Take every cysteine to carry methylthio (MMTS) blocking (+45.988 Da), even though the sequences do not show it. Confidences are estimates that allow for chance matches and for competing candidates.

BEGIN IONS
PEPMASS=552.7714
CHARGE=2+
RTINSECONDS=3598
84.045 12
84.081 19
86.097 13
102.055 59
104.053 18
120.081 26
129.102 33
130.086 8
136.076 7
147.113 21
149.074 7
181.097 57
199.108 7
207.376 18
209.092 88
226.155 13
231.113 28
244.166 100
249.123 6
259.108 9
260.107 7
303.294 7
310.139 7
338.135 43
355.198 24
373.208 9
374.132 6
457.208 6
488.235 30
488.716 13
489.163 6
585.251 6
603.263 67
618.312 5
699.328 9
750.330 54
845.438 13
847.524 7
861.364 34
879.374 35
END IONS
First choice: MQNINEDLK
Posterior probability: 90%
Next best: none close
Elemental formula: C45H77N13O17S
Intensity explained: 22%
Cleavages seen: 3 of 8
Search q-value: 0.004
Protein: Activating signal cointegrator 1 complex subunit 3 (Ascc3, E9PZJ8)
Location: 63-71
Measured neutral mass: 1103.528 Da
What each peak is:
84.045 → imm. E-H2O
84.081 → imm. K-NH3
86.097 → imm. L/I
102.055 → imm. E
104.053 → imm. M
129.102 → y_1-H2O
130.086 → y_1-NH3
147.113 → y_1
260.107 → b_2
618.312 → y_5
845.438 → y_7
Likely interfering peptide: EPEFDDEPK (2+), giving y_2 244.166, y_3 373.208, y_4 488.235, y_5 603.263, y_6 750.330, y_7 879.374

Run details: Sample: Mus musculus. Recorded for this sample: strain: TSGFP trophoblast stem cell line; material: trophoblast stem cells; genotype: Tbl1x-3xFlag overexpression; treatment: PD0325901; dose: 3 µM; extract: anti-FLAG co-immunoprecipitation of nuclear extract, on-bead digest; method: Q Exactive HF. Digestion protease: trypsin. The method of fragmentation was HCD.